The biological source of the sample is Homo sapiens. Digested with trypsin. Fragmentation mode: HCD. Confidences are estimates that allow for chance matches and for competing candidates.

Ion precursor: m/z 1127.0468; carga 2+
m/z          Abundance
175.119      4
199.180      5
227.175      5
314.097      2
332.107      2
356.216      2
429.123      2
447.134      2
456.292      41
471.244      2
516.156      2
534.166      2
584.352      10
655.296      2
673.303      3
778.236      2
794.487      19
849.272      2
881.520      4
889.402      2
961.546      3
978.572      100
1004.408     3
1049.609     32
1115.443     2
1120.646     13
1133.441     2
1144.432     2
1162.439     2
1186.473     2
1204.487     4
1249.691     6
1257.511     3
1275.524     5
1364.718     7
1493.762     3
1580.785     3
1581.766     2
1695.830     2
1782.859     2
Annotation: 175.119 (y1); 199.180 (a2); 227.175 (b2); 314.097 (internal EDS-H2O); 332.107 (internal EDS); 356.216 (b3); 447.134 (internal EDSD); 456.292 (y4); 471.244 (b4); 584.352 (y5); 655.296 (b6-H2O); 673.303 (b6); 794.487 (y7); 881.520 (y8); 961.546 (y9-NH3); 978.572 (y9); 1004.408 (b9); 1049.609 (y10); 1115.443 (b10-H2O); 1120.646 (y11); 1133.441 (b10); 1186.473 (b11-H2O); 1204.487 (b11); 1249.691 (y12); 1257.511 (b12-H2O); 1275.524 (b12); 1364.718 (y13); 1493.762 (y14); 1580.785 (y15); 1695.830 (y16); 1782.859 (y17)
Sequence: LLEDSDSEDEAAPSPLQPALR
Certainty: 0.99
Modified residues: none
Molecular formula: C95H153N25O38
Calculated mass: 2252.0808 Da
Precursor error: -0.8 ppm
Cleavages seen: 16 of 20
From protein: Splicing factor YJU2 (YJU2, Q9BW85)
Residues: 207-227
Protein's organism: Homo sapiens
Observed mass: 2252.079 Da
Order not fixed by the main ion series: P15-L16, P18-L20